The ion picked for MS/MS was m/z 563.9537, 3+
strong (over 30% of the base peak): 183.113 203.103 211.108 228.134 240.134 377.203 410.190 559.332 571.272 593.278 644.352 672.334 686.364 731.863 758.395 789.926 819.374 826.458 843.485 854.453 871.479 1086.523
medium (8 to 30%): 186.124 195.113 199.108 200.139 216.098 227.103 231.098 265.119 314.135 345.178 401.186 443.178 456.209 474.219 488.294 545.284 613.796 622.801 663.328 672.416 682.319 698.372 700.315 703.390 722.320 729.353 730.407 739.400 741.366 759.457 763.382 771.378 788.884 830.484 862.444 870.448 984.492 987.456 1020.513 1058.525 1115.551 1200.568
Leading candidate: LNVYRGPAPESEKET (99%)
Molecular formula: C73H116N20O26 | Calculated monoisotopic mass: 1688.8370 Da | Precursor mass error: +1.4 ppm | Intensity explained: 44% | Neutral mass: 1688.839 Da | Order not shown by the fragments: V3-G6, P7-A8, S11-E12, K13-T15
Labelled peaks:
  200.139 a(2)+
  211.108 b(2)-NH3+
  228.134 b(2)+
  231.098 y(2)-H2O+
  314.135 int(PES)
  345.178 int(SEK)
  377.203 y(3)+
  401.186 y(7)-H2O++
  410.190 y(7)++
  443.178 int(PESE)
  474.219 int(ESEK)
  571.272 int(PESEK)
  593.278 y(5)+
  686.364 b(6)-NH3+
  700.315 int(PESEKE)
  703.390 b(6)+
  722.320 y(6)+
  731.863 y(13)++
  788.884 y(14)++
  819.374 y(7)+
  843.485 a(8)+
  854.453 b(8)-NH3+
  871.479 b(8)+
  987.456 y(9)+

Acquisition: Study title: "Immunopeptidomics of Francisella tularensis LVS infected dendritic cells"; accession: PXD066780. These peptides were analyzed without prior protease digestion. The instrument was Q Exactive.